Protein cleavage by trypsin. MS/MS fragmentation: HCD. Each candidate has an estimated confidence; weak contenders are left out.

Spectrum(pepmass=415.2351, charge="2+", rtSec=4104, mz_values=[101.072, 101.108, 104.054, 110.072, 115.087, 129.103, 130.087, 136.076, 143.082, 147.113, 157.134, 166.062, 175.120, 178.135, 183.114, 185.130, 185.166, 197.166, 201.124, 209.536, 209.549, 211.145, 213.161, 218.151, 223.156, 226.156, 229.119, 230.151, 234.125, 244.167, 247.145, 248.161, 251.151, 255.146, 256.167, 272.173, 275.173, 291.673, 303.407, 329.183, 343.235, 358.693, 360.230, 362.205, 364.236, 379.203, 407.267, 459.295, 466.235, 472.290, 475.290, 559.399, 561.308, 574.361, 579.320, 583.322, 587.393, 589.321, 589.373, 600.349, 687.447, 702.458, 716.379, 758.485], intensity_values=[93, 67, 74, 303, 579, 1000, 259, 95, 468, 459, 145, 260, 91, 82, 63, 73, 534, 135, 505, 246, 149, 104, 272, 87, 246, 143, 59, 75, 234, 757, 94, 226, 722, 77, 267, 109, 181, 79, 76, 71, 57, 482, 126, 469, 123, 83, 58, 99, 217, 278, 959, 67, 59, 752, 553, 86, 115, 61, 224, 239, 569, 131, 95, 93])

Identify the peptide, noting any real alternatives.
LHLSMTK (secure, 99%)

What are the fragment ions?
101.108 (imm K) | 104.054 (imm M) | 110.072 (imm H) | 129.103 (y1-18) | 130.087 (y1-17) | 147.113 (y1) | 223.156 (a2) | 230.151 (y2-18) | 248.161 (y2) | 251.151 (b2) | 358.693 (y6(2+)) | 364.236 (b3) | 379.203 (y3) | 466.235 (y4) | 561.308 (y5-18) | 579.320 (y5) | 716.379 (y6)